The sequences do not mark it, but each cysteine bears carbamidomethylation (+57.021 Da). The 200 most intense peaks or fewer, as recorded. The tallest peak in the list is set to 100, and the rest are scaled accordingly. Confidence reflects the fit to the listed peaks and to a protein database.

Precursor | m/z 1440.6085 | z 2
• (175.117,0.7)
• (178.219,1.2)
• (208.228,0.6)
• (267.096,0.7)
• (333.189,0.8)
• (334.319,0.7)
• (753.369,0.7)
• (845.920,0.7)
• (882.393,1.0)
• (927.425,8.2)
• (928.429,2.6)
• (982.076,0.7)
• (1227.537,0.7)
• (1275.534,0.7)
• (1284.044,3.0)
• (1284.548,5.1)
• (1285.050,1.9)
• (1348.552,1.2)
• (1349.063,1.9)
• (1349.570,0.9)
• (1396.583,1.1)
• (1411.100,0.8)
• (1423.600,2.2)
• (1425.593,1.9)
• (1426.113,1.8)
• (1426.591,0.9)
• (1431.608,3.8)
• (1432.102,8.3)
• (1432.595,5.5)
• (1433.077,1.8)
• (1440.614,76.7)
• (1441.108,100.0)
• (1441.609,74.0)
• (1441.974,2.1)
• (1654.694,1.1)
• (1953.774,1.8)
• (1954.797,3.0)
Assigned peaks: 175.117: y(1), 333.189: y(3), 753.369: y(7), 927.425: y(9), 1284.044: y(25)(2+), 1348.552: y(26)(2+), 882.393: b(8), 1396.583: b(14), 1654.694: b(16), 1953.774: b(19), 1275.534: y(25)-NH3(2+), 1431.608: prec-H2O(2+), 1432.102: prec-NH3(2+), 1440.614: prec(2+), 928.429: y(9)+i, 1284.548: y(25)(2+)+i, 1285.050: y(25)(2+)+2i, 1349.063: y(26)(2+)+i, 1349.570: y(26)(2+)+2i, 1432.595: prec-NH3(2+)+i, 1441.108: prec(2+)+i, 1441.609: prec(2+)+2i
Candidate: SPEGPREEEAAGGEEESPDSSPHGEASR (prob. 90%)
Modifications: none
Precursor error: -1.9 ppm
Backbone bonds with an ion: 9 of 27
Protein: Chloride intracellular channel protein 6 (CLIC6, Q96NY7)
Residues the ladder does not order: S1-P2, G4-E8, E9-E14, S17-D19, P22-E25, A26-S27

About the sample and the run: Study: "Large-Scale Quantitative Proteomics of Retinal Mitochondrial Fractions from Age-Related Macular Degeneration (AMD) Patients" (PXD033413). The sample was sourced from Homo sapiens. Experimental condition: material: retinal pigment epithelium, organelle-enriched fraction; clinical group: no AMD (Minnesota Grading System stage 1). Digestion of the proteins employed trypsin. Which instrument? Orbitrap Fusion Lumos.